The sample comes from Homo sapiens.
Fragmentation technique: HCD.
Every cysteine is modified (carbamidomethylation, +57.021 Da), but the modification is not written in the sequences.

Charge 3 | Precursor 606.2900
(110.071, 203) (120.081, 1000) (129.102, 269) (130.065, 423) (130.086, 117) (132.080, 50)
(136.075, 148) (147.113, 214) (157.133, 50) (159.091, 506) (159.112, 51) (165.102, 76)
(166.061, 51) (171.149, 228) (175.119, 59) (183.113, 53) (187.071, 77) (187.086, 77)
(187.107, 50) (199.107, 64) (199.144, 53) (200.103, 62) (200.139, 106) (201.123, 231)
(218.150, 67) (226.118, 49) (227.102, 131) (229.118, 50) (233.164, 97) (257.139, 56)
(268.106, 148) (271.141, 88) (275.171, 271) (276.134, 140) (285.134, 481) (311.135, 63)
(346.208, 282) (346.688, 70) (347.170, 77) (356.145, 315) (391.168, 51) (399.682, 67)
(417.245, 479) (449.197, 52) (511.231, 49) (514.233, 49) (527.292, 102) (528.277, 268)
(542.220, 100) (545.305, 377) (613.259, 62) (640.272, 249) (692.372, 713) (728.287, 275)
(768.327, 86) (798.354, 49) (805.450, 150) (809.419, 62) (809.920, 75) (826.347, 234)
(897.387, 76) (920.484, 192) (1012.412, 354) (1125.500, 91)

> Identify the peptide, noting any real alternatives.
FHPEEWADLFQAAGAK, 90%

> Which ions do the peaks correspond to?
147.113 [y1], 218.150 [y2], 275.171 [y3], 346.208 [y4], 417.245 [y5], 545.305 [y6], 692.372 [y7], 346.688 [y7++], 805.450 [y8], 920.484 [y9], 285.134 [b2], 511.231 [b4], 640.272 [b5], 826.347 [b6], 897.387 [b7], 449.197 [b7++], 1012.412 [b8], 1125.500 [b9], 129.102 [y1-H2O], 130.086 [y1-NH3], 200.139 [y2-H2O], 201.123 [y2-NH3], 528.277 [y6-NH3], 257.139 [a2], 798.354 [a6], 187.071 [AD internal], 199.107 [PE-CO internal], 200.103 [QA internal], 227.102 [PE internal], 229.118 [DL internal], 271.141 [QAA internal], 276.134 [FQ internal], 347.170 [FQA internal], 356.145 [PEE internal], 542.220 [PEEW internal], 613.259 [PEEWA internal], 728.287 [PEEWAD internal], 110.071 [H immonium], 120.081 [F immonium], 159.091 [W immonium]

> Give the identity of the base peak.
m/z: 120.081 | Ion: F immonium | Description: the immonium ion of phenylalanine